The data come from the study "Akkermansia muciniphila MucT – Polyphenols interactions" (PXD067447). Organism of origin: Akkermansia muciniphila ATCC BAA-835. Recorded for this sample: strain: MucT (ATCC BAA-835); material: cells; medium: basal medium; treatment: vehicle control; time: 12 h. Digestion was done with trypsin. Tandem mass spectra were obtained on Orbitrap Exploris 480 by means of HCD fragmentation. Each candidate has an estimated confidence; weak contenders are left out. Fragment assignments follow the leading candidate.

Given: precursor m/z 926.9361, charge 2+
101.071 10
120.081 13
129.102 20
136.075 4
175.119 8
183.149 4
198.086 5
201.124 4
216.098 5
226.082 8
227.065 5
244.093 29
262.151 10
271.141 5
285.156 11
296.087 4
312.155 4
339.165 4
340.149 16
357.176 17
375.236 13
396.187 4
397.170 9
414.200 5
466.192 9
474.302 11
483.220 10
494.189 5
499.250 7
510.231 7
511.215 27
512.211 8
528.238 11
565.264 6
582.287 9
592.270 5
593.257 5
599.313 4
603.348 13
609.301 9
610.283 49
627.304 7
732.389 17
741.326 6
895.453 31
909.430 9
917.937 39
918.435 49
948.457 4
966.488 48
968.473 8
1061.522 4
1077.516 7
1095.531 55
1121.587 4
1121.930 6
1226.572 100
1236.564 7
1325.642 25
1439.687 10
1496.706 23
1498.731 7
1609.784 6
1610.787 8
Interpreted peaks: 175.119: y1 +R; 262.151: y2 +S; 375.236: y3 +L; 474.302: y4 +V; 603.348: y5 +E; 732.389: y6 +E; 895.453: y7 +Y; 966.488: y8 +A; 1095.531: y9 +E; 1226.572: y10 +M; 1325.642: y11 +V; 1439.687: y12 +N; 1496.706: y13 +G; 1609.784: y14 +L; 244.093: b2 +QD; 357.176: b3 +L; 414.200: b4 +G; 528.238: b5 +N; 627.304: b6 +V; 1077.516: y9-H2O; 226.082: b2-H2O; 227.065: b2-NH3; 339.165: b3-H2O; 340.149: b3-NH3; 396.187: b4-H2O; 397.170: b4-NH3; 510.231: b5-H2O; 511.215: b5-NH3; 609.301: b6-H2O; 610.283: b6-NH3; 741.326: b7-NH3; 101.071: a1; 216.098: a2; 599.313: a6; 917.937: precursor-H2O^2; 918.435: precursor-NH3^2; 201.124: LS internal; 271.141: GNV internal; 285.156: LGN internal; 136.075: imm Y; 1610.787: y14 isotope
Suggested sequence: QDLGNVMEAYEEVLSR
Confidence: 0.90
Alternatives: none
Modified residues: none
Molecular formula: C78H125N21O29S
Matched intensity: 82%
Protein: Phosphoribosylaminoimidazole-succinocarboxamide synthase (purC, B2UP00)
Taxon: Akkermansia muciniphila